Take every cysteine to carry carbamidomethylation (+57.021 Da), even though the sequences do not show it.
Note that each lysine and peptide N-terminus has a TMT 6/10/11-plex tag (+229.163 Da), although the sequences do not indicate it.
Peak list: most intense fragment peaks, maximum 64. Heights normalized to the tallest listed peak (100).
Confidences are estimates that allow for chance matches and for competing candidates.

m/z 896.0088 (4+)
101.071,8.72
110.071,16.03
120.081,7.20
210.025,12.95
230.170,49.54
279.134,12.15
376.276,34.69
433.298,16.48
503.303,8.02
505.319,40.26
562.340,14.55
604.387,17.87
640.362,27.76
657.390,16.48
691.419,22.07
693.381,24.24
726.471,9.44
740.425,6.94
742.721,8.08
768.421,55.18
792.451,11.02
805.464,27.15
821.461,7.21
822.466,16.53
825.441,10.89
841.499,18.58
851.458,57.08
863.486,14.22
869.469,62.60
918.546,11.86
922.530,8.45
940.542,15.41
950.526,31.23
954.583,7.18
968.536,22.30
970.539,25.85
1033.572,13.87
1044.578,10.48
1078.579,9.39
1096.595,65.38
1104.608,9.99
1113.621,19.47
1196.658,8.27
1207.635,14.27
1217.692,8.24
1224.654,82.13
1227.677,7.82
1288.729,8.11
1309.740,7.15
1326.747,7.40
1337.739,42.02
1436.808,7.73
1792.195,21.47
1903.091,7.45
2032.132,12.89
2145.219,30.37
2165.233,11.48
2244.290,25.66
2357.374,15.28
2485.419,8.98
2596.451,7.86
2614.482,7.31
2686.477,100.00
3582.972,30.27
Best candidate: SVSHQTVQQLVLEKEQALADLNSVEK, 0.99
Theoretical neutral mass: 3580.0081 Da; Precursor mass error: -0.5 ppm; Intensity explained: 67%; Bonds covered: 22 of 25; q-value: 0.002; Protein match: Transforming acidic coiled-coil-containing protein 2 (TACC2, O95359); Location: 2805-2830; Protein's organism: Homo sapiens; Observed mass: 3580.006 Da; Order taken from the database: S1-S3, K14-E15
Annotated peaks:
* 376.276 = y_1
* 505.319 = y_2
* 604.387 = y_3
* 691.419 = y_4
* 805.464 = y_5
* 918.546 = y_6
* 1033.572 = y_7
* 1104.608 = y_8
* 1217.692 = y_9
* 1288.729 = y_10
* 1903.091 = y_13
* 2032.132 = y_14
* 2145.219 = y_15
* 2244.290 = y_16
* 2357.374 = y_17
* 2485.419 = y_18
* 503.303 = b_3
* 640.362 = b_4
* 768.421 = b_5
* 869.469 = b_6
* 968.536 = b_7
* 1096.595 = b_8
* 1224.654 = b_9
* 1337.739 = b_10
* 1436.808 = b_11
* 2165.233 = b_15
* 2596.451 = y_19-NH3
* 851.458 = b_6-H2O
* 950.526 = b_7-H2O
* 1078.579 = b_8-H2O
* 1207.635 = b_9-NH3
* 740.425 = a_5
* 940.542 = a_7
* 1196.658 = a_9
* 1309.740 = a_10
* 101.071 = imm Q
* 110.071 = imm H
* 230.170 = cleaved tag

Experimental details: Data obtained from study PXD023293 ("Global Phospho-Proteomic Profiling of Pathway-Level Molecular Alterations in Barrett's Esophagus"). The specimen is from Homo sapiens. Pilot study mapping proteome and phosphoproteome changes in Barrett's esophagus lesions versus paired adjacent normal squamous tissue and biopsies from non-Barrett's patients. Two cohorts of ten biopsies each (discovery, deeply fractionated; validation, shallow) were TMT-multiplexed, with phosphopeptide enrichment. Protease used: trypsin. The measurements were made on Q Exactive HF-X. Note that fragments of known charge are reported as if singly charged.